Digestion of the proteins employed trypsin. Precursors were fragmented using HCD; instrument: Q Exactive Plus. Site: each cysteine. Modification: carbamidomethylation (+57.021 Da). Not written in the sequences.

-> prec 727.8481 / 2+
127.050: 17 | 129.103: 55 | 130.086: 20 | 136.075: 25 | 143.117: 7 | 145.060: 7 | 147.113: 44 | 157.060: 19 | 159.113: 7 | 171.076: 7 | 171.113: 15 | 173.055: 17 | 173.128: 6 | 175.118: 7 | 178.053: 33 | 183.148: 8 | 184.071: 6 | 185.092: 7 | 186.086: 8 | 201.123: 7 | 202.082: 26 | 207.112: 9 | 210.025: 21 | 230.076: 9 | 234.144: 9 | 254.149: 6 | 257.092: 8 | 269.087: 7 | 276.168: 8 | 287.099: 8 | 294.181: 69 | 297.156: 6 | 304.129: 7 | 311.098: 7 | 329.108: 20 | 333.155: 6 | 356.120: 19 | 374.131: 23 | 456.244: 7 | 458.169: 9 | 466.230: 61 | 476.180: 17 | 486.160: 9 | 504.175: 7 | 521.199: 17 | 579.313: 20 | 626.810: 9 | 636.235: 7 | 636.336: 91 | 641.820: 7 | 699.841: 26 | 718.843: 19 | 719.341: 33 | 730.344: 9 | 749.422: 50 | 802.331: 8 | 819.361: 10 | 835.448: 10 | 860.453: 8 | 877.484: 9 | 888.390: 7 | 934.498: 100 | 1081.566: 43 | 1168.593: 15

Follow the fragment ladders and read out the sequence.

Precursor (2+) at m/z 727.8481: neutral mass 1453.682 Da.

y series read C-terminus first; origin at water plus a proton (19.018):
y1 147.113: +128.095 = K
y2 294.181: +147.068 = F
y4 466.230: +172.049 = possibly D + G
y5 579.313: +113.083 = L/I
y6 636.336: +57.023 = G
y7 749.422: +113.086 = L/I
y8 877.484: +128.062 = Q
y9 934.498: +57.014 = G
y10 1081.566: +147.068 = F
y11 1168.593: +87.027 = S
From: last y ion; to: whole peptide (MH+); difference: 286.10 = an open gap

b series, reading in from the N-terminus, initial value a proton (1.007):
b2 173.055: +172.048 = possibly D + G
b3 287.099: +114.044 = N
b4 374.131: +87.032 = S
b5 521.199: +147.068 = F
b ion 819.361: +298.162 = an open gap

Sequence with mass gaps: [gap 172.048]NSFGQLGL[gap 172.049]FK. L = Leu or Ile.

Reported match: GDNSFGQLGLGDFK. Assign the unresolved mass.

172.048: GD, 172.048 by calculation
172.049: GD, 172.048 by calculation
Total: 1453.684 Da calculated, 1453.682 Da from the precursor.

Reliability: 99%
What each peak is:
- y1+, 147.113
- y2+, 294.181
- y4+, 466.230
- y5+, 579.313
- y6+, 636.336
- y7+, 749.422
- y8+, 877.484
- y9+, 934.498
- y10+, 1081.566
- y11+, 1168.593
- y12++, 641.820
- b2+, 173.055
- b3+, 287.099
- b4+, 374.131
- b5+, 521.199
- b8+, 819.361
- y1-H2O+, 129.103
- y1-NH3+, 130.086
- y2-H2O+, 276.168
- y8-NH3+, 860.453
- b3-H2O+, 269.087
- b4-H2O+, 356.120
- b5-NH3+, 504.175
- b8-NH3+, 802.331
- a2+, 145.060
- precursor-H2O++, 718.843
- precursor-NH3++, 719.341
- LG-CO internal, 143.117
- LG internal, 171.113
- NS-H2O internal, 184.071
- GQ internal, 186.086
- NS internal, 202.082
- DN internal, 230.076
- FGQ internal, 333.155